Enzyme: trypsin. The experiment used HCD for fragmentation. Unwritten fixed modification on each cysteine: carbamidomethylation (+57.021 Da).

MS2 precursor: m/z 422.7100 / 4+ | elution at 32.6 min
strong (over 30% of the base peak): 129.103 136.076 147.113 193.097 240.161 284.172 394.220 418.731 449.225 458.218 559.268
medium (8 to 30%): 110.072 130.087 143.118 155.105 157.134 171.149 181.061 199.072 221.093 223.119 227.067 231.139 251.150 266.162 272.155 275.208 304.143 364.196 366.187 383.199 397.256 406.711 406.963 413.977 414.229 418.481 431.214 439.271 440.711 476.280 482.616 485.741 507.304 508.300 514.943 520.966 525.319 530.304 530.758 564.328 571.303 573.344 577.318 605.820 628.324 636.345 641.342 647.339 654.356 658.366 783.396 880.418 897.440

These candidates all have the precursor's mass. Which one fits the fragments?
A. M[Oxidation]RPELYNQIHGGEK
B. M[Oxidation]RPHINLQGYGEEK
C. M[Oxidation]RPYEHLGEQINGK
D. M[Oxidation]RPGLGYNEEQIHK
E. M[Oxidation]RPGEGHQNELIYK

Option D, M[Oxidation]RPGLGYNEEQIHK.

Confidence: firm
Fragment matches:
- 110.072: Imm-H
- 129.103: y1-H2O
- 130.087: y1-NH3
- 136.076: Imm-Y
- 147.113: y1
- 193.097: int. GY-CO
- 221.093: int. GY
- 251.150: int. IH
- 266.162: y2-H2O
- 284.172: y2
- 304.143: b2
- 383.199: y6-H2O²⁺
- 394.220: b4-CH4SO
- 397.256: y3
- 406.711: prec-CH4SO⁴⁺
- 406.963: prec-CH4SO⁴⁺ 13C
- 440.711: y7-NH3²⁺
- 449.225: y7²⁺
- 458.218: b4
- 507.304: y4-H2O
- 525.319: y4
- 530.758: y8²⁺
- 559.268: y9²⁺
- 564.328: b6-CH4SO
- 571.303: b5
- 628.324: b6
- 636.345: y5-H2O
- 654.356: y5
- 783.396: y6
- 880.418: y7-NH3
- 897.440: y7